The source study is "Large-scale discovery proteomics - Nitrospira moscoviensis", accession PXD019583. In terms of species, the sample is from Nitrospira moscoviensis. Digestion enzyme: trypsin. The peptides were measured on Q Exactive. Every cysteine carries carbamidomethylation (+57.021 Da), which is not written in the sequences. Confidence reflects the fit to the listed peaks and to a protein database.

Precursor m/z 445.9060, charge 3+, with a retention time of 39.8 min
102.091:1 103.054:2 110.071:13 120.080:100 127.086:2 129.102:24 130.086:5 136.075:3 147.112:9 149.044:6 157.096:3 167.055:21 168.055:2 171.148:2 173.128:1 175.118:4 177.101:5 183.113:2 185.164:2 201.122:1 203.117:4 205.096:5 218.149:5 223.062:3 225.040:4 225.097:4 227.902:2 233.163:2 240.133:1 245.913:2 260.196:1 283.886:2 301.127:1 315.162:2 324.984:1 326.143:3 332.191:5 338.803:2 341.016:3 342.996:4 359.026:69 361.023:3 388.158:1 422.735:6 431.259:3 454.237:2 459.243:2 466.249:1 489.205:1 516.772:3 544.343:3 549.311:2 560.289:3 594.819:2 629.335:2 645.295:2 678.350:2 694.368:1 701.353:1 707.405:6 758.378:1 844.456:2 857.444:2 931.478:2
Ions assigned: 110.071 Imm-H, 120.080 Imm-F, 129.102 y1-H2O, 130.086 y1-NH3, 136.075 Imm-Y, 147.112 y1, 157.096 int GV, 177.101 a2, 201.122 y2-NH3, 205.096 b2, 218.149 y2, 225.097 int SH, 301.127 int HY, 315.162 y3-NH3, 326.143 int TSH, 332.191 y3, 388.158 int SHY, 422.735 y7 2+, 431.259 y4, 466.249 y8 2+, 489.205 int TSHY, 516.772 y9 2+, 544.343 y5, 594.819 y11 2+, 707.405 y6, 844.456 y7
Proposed sequence: FGVTSHYLVNAK [near certain]
Elemental formula: C62H94N16O17; Error: -1.6 ppm; Matched intensity: 57%; Bond coverage: 11 of 11; Neutral mass: 1334.696 Da